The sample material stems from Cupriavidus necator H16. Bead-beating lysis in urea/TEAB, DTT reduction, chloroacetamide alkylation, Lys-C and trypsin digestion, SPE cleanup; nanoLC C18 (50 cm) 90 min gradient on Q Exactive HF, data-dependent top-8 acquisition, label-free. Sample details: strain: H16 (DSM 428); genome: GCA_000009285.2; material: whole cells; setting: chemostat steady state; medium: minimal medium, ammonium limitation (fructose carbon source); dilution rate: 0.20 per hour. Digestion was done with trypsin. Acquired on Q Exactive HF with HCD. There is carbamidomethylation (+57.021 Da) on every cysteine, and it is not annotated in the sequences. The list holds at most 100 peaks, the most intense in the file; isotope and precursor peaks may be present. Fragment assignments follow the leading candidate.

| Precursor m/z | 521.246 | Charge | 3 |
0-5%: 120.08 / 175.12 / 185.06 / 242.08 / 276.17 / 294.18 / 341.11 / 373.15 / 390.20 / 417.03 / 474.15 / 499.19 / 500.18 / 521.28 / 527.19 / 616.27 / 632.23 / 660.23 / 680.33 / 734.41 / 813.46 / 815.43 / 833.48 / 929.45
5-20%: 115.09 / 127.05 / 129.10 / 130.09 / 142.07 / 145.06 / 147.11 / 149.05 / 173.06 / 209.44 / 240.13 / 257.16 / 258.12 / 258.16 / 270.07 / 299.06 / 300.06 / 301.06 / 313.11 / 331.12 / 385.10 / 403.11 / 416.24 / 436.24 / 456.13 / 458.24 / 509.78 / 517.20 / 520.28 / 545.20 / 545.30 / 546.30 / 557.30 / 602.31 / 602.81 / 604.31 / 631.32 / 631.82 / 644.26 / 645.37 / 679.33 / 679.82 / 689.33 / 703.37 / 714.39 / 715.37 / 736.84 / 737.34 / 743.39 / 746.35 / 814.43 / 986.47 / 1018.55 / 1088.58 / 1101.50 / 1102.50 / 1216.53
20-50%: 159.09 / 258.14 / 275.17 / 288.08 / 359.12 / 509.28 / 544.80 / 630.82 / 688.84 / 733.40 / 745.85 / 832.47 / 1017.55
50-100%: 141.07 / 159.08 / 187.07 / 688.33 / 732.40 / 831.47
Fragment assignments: y1 +K (147.11) | y2 +Q (275.17) | y3 +D (390.20) | y5 +VR (645.37) | y6 +S (732.40) | y7 +V (831.47) | y7(2+) (416.24) | y8 +W (1017.55) | y8(2+) (509.28) | y9 +A (1088.58) | y9(2+) (544.80) | y10(2+) +D (602.31) | y11(2+) +G (630.82) | y12(2+) +N(deam) (688.33) | y13(2+) +D (745.85) | b2 +AD (187.07) | b4 +N(deam)G (359.12) | b5 +D (474.15) | y1-H2O (129.10) | y1-NH3 (130.09) | y2-H2O (257.16) | y2-NH3 (258.14) | y6-H2O (714.39) | y6-NH3 (715.37) | y7-H2O (813.46) | y7-NH3 (814.43) | y12-H2O(2+) (679.33) | y12-NH3(2+) (679.82) | y13-H2O(2+) (736.84) | b4-H2O (341.11) | b5-H2O (456.13) | a2 (159.08) | a4 (331.12) | internal-N(deam)G-CO (145.06) | internal-N(deam)G (173.06) | internal-AW (258.12) | internal-DN(deam)G (288.08) | internal-DAW (373.15) | internal-DN(deam)GD (403.11) | internal-SVRD (458.24) | W immonium (159.09) | y2 iso1 (276.17) | y8(2+) iso1 (509.78) | y9(2+) iso1 (545.30) | y10(2+) iso1 (602.81) | y11(2+) iso1 (631.32) | y11(2+) iso2 (631.82) | y12-NH3(2+) iso1 (680.33) | y12(2+) iso1 (688.84) | y12(2+) iso2 (689.33) | y6 iso1 (733.40) | y6 iso2 (734.41) | y13-H2O(2+) iso1 (737.34) | y13(2+) iso1 (746.35) | y7-NH3 iso1 (815.43) | y7 iso1 (832.47) | y7 iso2 (833.48) | y8 iso1 (1018.55)
Possible identities:
#1 ADN(deam)GDAWVSVRDQK - very strong
Modified residues: deamidation on N3
Molecular formula: C65H100N20O25
Share of listed intensity explained: 73%
Backbone bonds with an ion: 12 of 13
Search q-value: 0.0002
From protein: Chaperone protein DnaK (dnaK, Q0K757)
Residues: 96-109
Protein's organism: Cupriavidus necator
Precursor neutral mass: 1560.716 Da